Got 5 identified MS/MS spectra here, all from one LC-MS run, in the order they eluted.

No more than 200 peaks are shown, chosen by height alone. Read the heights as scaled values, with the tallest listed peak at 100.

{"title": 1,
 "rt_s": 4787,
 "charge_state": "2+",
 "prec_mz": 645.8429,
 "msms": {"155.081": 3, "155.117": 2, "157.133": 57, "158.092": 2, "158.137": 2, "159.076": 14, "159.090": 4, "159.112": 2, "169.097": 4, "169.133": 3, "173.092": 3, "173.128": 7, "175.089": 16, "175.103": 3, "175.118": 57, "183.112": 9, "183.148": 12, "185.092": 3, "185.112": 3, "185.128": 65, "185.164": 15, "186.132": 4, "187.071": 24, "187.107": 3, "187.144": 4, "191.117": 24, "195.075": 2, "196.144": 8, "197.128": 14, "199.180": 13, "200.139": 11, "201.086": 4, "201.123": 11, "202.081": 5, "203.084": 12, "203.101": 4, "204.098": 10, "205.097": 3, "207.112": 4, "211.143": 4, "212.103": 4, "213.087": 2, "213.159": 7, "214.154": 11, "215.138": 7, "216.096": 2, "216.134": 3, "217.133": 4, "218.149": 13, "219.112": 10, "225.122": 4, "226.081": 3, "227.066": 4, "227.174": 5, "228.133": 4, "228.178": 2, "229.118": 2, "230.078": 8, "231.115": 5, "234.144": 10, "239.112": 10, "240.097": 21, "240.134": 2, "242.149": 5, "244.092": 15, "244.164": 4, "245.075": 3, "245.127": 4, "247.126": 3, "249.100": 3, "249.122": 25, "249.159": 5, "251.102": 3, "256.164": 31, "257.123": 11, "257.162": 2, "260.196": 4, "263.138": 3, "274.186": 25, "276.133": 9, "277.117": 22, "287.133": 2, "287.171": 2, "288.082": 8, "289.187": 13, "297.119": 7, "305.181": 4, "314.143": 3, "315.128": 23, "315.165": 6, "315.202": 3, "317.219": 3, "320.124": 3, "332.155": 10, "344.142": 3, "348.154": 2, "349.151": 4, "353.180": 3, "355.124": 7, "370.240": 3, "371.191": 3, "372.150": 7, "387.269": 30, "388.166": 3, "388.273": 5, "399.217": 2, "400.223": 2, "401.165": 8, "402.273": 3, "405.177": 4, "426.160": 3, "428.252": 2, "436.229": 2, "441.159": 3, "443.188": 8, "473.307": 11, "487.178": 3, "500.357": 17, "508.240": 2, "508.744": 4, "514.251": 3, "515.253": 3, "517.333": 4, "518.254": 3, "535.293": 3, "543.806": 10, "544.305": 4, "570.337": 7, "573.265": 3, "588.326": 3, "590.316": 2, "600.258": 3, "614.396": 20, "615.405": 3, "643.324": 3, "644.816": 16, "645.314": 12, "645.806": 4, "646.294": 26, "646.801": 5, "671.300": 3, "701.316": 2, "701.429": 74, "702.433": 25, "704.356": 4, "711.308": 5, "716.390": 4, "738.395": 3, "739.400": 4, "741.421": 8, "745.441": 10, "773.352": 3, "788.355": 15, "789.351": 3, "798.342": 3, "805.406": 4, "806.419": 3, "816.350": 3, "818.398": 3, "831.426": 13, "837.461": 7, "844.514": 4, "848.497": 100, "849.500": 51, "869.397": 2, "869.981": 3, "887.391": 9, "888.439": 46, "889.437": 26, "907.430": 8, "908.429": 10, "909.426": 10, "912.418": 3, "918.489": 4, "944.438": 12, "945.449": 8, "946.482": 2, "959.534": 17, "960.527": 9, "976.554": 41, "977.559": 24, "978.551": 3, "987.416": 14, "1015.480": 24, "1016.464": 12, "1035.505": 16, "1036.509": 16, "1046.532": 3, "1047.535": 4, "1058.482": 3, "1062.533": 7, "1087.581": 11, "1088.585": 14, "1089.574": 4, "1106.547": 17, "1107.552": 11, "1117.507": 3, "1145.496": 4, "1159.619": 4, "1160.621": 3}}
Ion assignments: a2 at 157.133, a2 13C at 158.137, b2 at 185.128, b2 13C at 186.132, y2-H2O at 200.139, y2-NH3 at 201.123, y2 at 218.149, b3 at 256.164, int(AFG) at 276.133, y3 at 289.187, int(QDA) at 315.128, int(FGD) at 320.124, int(DALA) at 371.191, y4 at 402.273, y5 at 473.307, y10(2+) at 518.254, y6 at 588.326, y7 at 716.390, y8 at 831.426, y9 at 888.439, y9 13C at 889.437, y10 at 1035.505, y10 13C at 1036.509, y11 at 1106.547, y11 13C at 1107.552
Top candidate: ALAFGDQDALAAK (confidence 0.90)
Monoisotopic mass: 1289.6616 Da

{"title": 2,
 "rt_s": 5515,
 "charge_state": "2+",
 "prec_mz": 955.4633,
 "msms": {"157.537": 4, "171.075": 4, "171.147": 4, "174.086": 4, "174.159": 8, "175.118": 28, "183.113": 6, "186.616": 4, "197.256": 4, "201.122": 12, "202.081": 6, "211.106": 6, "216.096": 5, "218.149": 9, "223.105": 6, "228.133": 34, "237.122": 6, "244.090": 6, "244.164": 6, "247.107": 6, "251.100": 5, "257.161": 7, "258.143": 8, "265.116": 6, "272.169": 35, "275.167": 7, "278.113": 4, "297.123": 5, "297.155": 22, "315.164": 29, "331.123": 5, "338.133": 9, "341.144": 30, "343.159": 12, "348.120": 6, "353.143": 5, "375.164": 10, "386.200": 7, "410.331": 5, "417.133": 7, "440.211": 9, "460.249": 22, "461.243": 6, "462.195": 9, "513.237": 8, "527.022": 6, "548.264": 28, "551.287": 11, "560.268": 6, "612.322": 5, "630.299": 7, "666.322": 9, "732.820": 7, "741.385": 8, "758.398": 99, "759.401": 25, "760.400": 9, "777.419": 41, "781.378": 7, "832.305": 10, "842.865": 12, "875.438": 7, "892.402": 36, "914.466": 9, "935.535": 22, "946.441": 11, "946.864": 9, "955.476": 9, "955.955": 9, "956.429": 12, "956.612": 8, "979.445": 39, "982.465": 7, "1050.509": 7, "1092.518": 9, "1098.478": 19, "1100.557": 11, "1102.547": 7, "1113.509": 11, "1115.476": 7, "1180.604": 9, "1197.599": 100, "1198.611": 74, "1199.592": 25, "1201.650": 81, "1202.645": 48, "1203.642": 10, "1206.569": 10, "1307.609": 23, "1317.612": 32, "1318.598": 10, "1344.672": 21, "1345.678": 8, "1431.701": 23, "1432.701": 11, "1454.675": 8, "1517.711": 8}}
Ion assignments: a2 at 237.122, b2-H2O at 247.107, y2-H2O at 257.161, y2-NH3 at 258.143, b2 at 265.116, y2 at 275.167, b3-H2O at 375.164, y3-NH3 at 386.200, y4 at 460.249, b4-H2O at 462.195, y7 at 777.419, y8 at 914.466, p-H2O(2+) at 946.441, y9 at 1100.557, b9-H2O at 1115.476, y11 at 1317.612, y13 at 1517.711
Top candidate: YTQSLGC[Carbamidomethyl]WHGFIGQQK (confidence 0.90)
Monoisotopic mass: 1908.8941 Da

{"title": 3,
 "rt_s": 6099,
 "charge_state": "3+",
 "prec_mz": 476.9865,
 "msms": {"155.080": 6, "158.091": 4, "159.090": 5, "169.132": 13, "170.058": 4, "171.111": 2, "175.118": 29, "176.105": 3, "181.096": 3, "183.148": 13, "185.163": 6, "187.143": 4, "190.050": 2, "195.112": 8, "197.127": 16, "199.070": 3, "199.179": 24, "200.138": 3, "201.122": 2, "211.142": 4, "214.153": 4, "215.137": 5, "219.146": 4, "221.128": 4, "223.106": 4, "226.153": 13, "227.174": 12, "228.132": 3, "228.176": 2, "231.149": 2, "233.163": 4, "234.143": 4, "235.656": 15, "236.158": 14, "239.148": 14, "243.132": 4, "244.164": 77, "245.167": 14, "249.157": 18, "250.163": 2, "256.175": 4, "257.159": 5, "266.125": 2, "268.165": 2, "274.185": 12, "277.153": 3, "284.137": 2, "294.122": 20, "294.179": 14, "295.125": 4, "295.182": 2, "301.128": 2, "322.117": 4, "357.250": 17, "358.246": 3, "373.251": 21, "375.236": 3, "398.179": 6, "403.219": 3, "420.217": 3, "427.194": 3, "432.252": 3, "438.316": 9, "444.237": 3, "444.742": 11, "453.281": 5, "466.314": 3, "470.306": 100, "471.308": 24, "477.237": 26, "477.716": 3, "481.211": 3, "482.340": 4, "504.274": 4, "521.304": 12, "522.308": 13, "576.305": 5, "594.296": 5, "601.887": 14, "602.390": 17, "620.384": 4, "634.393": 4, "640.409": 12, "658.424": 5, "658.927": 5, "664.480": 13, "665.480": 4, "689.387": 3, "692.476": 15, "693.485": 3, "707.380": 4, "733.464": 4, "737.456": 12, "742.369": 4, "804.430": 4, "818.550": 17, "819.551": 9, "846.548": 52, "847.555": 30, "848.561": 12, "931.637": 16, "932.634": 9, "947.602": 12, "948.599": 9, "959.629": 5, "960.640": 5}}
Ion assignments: int(PG) at 155.080, y1-NH3 at 158.091, int(PV-CO) at 169.132, int(GL) at 171.111, y1 at 175.118, int(PL-CO) at 183.148, int(PV) at 197.127, a2 at 199.179, int(PL) at 211.142, b2 at 227.174, b2 13C at 228.176, b4-NH3(2+) at 233.163, y4(2+) at 235.656, y2-H2O at 256.175, y2-NH3 at 257.159, int(LPG) at 268.165, y2 at 274.185, y3 at 373.251, y4-NH3 at 453.281, y4 at 470.306, y4 13C at 471.308, b4 at 482.340, y11(2+) at 601.887, y11(2+) 13C at 602.390, y6 at 640.409, y12(2+) at 658.424, y12(2+) 13C at 658.927, a6 at 664.480, a6 13C at 665.480, b6 at 692.476, b6 13C at 693.485, y7 at 737.456, a8 at 818.550, a8 13C at 819.551, b8 at 846.548, b8 13C at 847.555, b8 13C2 at 848.561, a9 at 931.637, a9 13C at 932.634, y9 at 947.602, y9 13C at 948.599, b9 at 959.629, b9 13C at 960.640
Top candidate: IIVRPLPGLPVVR (confidence 0.99)
Monoisotopic mass: 1427.9340 Da

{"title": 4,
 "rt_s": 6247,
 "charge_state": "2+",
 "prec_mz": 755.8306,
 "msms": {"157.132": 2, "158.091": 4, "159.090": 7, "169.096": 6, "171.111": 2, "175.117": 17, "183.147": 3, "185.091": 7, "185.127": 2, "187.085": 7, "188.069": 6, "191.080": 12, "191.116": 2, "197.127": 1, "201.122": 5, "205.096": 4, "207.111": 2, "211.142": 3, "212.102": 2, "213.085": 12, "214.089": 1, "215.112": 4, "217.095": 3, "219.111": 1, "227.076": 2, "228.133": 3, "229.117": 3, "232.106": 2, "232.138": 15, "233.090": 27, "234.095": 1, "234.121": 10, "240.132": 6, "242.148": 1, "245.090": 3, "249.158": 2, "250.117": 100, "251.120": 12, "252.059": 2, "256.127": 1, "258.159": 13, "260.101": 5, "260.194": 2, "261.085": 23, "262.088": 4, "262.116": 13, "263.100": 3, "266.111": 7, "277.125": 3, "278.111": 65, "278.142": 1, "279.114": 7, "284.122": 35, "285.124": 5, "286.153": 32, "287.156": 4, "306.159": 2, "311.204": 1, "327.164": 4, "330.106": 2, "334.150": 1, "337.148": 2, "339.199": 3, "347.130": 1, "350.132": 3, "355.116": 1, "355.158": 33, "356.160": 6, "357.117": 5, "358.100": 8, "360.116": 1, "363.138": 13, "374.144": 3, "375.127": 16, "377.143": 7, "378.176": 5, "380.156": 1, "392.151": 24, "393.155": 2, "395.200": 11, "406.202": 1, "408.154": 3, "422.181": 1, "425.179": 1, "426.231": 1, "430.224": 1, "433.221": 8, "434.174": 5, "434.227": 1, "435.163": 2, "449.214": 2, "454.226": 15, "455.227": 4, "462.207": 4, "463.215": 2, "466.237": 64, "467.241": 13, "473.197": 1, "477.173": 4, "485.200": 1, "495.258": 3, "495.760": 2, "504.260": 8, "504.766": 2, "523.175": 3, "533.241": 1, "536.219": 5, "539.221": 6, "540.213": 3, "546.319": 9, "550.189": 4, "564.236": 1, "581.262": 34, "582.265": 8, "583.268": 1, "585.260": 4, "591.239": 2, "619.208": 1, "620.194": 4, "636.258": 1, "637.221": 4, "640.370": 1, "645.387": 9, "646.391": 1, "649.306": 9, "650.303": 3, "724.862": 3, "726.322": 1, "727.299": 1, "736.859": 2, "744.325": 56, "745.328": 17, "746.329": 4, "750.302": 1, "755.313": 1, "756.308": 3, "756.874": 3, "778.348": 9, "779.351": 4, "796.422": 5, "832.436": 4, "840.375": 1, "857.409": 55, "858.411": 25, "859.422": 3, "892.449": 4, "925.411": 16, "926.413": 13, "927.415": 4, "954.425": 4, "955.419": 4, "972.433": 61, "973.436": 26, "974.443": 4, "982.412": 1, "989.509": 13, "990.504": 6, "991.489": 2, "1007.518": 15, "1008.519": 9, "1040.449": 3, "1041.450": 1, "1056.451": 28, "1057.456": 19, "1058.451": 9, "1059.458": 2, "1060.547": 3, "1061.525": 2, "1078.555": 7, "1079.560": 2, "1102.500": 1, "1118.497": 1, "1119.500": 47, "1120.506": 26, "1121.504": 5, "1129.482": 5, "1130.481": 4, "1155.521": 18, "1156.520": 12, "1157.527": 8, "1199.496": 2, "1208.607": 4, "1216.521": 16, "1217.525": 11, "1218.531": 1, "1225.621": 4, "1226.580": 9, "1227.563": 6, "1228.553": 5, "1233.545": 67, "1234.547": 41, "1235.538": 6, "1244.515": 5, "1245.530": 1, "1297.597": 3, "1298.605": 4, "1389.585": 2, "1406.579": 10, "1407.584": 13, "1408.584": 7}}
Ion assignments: y1-NH3 at 158.091, y1 at 175.117, int(DL-CO) at 201.122, y2-NH3 at 215.112, int(DL) at 229.117, y2 at 232.138, int(NF-CO) at 234.121, a2 at 250.117, a2 13C at 251.120, b2-H2O at 260.101, b2-NH3 at 261.085, b2-NH3 13C at 262.088, int(NF) at 262.116, int(FD) at 263.100, b2 at 278.111, b2 13C at 279.114, int(YDA) at 350.132, b3-H2O at 374.144, b3-NH3 at 375.127, int(NFD) at 377.143, y3-NH3 at 378.176, b3 at 392.151, b3 13C at 393.155, y3 at 395.200, int(YNF) at 425.179, y4-NH3 at 449.214, int(LYDA) at 463.215, y4 at 466.237, y4 13C at 467.241, b4 at 539.221, y5-NH3 at 564.236, y5 at 581.262, y5 13C at 582.265, y5 13C2 at 583.268, b5-NH3 at 637.221, y6-NH3 at 727.299, y6 at 744.325, y6 13C at 745.328, y6 13C2 at 746.329, b6-NH3 at 750.302, y7-NH3 at 840.375, y7 at 857.409, y7 13C at 858.411, y8-H2O at 954.425, y8 at 972.433, y8 13C at 973.436, y8 13C2 at 974.443, y9 at 1119.500, y9 13C at 1120.506, y9 13C2 at 1121.504, y10-NH3 at 1216.521, y10-NH3 13C at 1217.525, y10-NH3 13C2 at 1218.531, y10 at 1233.545, y10 13C at 1234.547
Top candidate: NYNFDLYDAYGR (confidence 0.99)
Monoisotopic mass: 1509.6525 Da

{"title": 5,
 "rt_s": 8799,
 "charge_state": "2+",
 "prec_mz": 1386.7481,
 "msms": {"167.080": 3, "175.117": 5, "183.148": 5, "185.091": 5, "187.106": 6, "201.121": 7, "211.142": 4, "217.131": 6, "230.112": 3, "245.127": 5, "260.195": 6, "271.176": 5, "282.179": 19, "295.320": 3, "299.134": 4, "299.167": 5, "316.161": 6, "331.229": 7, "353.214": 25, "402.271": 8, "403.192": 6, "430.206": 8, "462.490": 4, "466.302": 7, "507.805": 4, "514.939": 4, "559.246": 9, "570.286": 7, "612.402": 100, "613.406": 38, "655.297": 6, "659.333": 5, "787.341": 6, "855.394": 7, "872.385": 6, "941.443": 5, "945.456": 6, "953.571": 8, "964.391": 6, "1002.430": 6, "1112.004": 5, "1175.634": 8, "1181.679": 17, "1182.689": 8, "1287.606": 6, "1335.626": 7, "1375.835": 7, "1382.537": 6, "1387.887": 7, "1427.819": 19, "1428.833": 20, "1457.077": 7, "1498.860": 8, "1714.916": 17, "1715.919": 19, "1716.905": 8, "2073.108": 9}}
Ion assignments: int(SP-H2O) at 167.080, int(IP-CO) at 183.148, int(SP) at 185.091, int(SV) at 187.106, b2 at 201.121, int(IP) at 211.142, int(PF-CO) at 217.131, int(PF) at 245.127, y2 at 260.195, b3-H2O at 282.179, int(PFA) at 316.161, y3 at 331.229, int(PIAA) at 353.214, y4 at 402.271, int(SPFA) at 403.192, int(PFAN) at 430.206, int(PIAAI) at 466.302, int(PFANE) at 559.246, y6 at 612.402, y6 13C at 613.406, b9 at 945.456, y9 at 953.571, y11 at 1181.679, y11 13C at 1182.689, y13 at 1427.819, y13 13C at 1428.833, y14 at 1498.860, y16 at 1714.916, y16 13C at 1715.919
Top candidate: ISVSPFANEIDTAFVDINNIPIAAIK (confidence 0.90)
Monoisotopic mass: 2771.4745 Da

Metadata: Enzymatic digestion was performed using trypsin. Instrument: Q Exactive; fragmentation: HCD.